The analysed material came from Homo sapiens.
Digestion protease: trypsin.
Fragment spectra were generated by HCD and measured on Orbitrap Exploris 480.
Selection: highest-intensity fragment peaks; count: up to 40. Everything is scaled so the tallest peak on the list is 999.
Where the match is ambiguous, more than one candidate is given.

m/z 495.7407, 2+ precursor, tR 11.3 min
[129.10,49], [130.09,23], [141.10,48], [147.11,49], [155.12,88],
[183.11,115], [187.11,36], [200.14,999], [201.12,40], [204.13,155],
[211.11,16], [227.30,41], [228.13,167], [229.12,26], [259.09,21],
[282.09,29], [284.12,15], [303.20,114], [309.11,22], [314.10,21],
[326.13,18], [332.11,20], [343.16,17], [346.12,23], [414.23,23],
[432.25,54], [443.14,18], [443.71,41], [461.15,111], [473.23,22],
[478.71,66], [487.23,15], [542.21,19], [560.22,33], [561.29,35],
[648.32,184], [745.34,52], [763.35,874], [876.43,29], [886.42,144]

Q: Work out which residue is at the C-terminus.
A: Residue: lysine (K).

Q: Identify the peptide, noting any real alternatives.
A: NIDSEEVGK, probability 0.99

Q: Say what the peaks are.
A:
mz,ion
129.10,y1-H2O
130.09,y1-NH3
147.11,y1
187.11,y2-NH3
200.14,a2
201.12,ID-CO internal
204.13,y2
211.11,b2-NH3
228.13,b2
229.12,ID internal
259.09,EE internal
303.20,y3
314.10,DSE-H2O internal
326.13,b3-NH3
332.11,DSE internal
343.16,b3
346.12,SEE internal
414.23,y4-H2O
432.25,y4
461.15,DSEE internal
487.23,precursor-NH3++
542.21,b5-NH3
561.29,y5
648.32,y6
745.34,y7-H2O
763.35,y7
876.43,y8

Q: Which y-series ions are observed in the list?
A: y1, y2, y3, y4, y5, y6, y7 and y8.